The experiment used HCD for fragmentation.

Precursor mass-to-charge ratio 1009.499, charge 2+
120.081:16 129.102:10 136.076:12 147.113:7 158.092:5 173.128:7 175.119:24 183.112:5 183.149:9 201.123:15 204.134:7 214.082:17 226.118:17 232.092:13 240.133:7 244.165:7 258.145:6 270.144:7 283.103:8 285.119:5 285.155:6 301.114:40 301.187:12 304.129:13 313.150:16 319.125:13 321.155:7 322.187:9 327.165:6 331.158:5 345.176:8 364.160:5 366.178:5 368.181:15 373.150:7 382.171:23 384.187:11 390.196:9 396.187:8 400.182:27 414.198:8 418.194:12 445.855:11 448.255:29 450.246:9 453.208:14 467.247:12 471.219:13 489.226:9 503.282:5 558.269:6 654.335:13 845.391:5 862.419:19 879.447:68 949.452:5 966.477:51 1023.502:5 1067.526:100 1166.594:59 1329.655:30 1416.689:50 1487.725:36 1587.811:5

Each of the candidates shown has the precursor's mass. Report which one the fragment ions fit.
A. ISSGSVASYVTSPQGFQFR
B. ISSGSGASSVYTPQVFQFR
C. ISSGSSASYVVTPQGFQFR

Choice A, ISSGSVASYVTSPQGFQFR. b and y ions matched to peaks: 13 for A, 6 for B and 7 for C.

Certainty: very strong, 99%
Peak identities: 120.081 is imm F; 136.076 is imm Y; 158.092 is y(1)-17; 173.128 is a(2); 175.119 is y(1); 183.112 is b(2)-18; 201.123 is b(2); 214.082 is internal SSG-18; 226.118 is internal PQ; 232.092 is internal SSG; 240.133 is internal SVA-18; 258.145 is internal SVA; 270.144 is b(3)-18; 313.150 is internal SPQ; 319.125 is internal SSGS; 322.187 is y(2); 327.165 is b(4)-18; 331.158 is internal SGSV; 345.176 is b(4); 414.198 is b(5)-18; 450.246 is y(3); 558.269 is internal PQGFQ; 654.335 is y(5); 862.419 is y(7)-17; 879.447 is y(7); 949.452 is y(8)-17; 966.477 is y(8); 1067.526 is y(9); 1166.594 is y(10); 1329.655 is y(11); 1416.689 is y(12); 1487.725 is y(13)